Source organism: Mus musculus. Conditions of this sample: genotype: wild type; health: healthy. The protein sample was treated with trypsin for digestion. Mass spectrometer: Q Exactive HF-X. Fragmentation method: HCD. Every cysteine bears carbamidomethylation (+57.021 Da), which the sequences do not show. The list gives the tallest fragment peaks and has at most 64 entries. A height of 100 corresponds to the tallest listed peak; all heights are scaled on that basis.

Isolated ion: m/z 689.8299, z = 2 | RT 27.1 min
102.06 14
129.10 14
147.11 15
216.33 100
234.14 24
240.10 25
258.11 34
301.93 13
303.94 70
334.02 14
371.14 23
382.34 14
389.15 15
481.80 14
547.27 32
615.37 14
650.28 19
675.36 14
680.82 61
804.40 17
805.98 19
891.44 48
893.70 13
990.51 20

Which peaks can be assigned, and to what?
- 147.11: y1+ +K
- 234.14: y2+ +S
- 547.27: y5+ +PSE
- 675.36: y6+ +K
- 804.40: y7+ +E
- 891.44: y8+ +S
- 990.51: y9+ +V
- 258.11: b2+ +EQ
- 389.15: b3+ +M
- 129.10: y1-H2O+
- 240.10: b2-H2O+
- 371.14: b3-H2O+
- 102.06: a1+
- 680.82: precursor-H2O++

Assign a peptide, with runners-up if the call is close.
EQMVSEKPSESK - very high, 99%

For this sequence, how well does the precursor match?
The m/z calculates to 689.8296, so the error is +0.5 ppm.

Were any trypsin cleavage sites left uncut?
Zero missed sites.